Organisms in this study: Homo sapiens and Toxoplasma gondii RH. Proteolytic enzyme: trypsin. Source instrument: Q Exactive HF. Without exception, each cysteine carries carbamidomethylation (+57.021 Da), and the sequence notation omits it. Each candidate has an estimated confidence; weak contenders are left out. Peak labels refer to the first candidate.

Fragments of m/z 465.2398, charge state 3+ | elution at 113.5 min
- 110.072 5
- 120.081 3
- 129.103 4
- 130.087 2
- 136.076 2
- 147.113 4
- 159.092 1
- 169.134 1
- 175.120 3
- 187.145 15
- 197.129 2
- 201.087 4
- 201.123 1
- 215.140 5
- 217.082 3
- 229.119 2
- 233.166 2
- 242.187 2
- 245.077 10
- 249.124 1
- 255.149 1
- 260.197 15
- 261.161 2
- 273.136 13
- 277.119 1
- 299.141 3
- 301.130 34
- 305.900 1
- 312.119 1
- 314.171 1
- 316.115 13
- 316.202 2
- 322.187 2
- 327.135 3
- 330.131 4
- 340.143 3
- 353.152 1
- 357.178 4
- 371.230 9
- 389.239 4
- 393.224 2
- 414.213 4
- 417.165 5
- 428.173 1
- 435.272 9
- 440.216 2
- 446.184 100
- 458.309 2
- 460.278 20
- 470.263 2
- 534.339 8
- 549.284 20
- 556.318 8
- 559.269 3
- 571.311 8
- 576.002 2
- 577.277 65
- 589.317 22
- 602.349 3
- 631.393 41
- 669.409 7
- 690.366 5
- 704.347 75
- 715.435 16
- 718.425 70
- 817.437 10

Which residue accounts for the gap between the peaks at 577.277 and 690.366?
That is a gap of 113.089, so it matches leucine or isoleucine (L/I) (residue mass 113.084).

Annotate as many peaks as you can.
147.113 y1 | 260.197 y2 | 389.239 y3 | 460.278 y4 | 589.317 y5 | 704.347 y6 | 817.437 y7 | 301.130 b2 | 577.277 b4 | 690.366 b5 | 129.103 y1-H2O | 130.087 y1-NH3 | 242.187 y2-H2O | 371.230 y3-H2O | 571.311 y5-H2O | 446.184 b3-H2O | 559.269 b4-H2O | 273.136 a2 | 549.284 a4 | 201.087 int EA | 201.123 int LD-CO | 217.082 int DE-CO | 229.119 int LD | 245.077 int DE | 299.141 int YY-CO | 312.119 int EAE-H2O | 314.171 int AEL | 316.115 int DEA | 327.135 int YY | 330.131 int EAE | 440.216 int YYL | 110.072 immonium H | 136.076 immonium Y

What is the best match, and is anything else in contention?
HYYLLDEAELK
Confidence: confident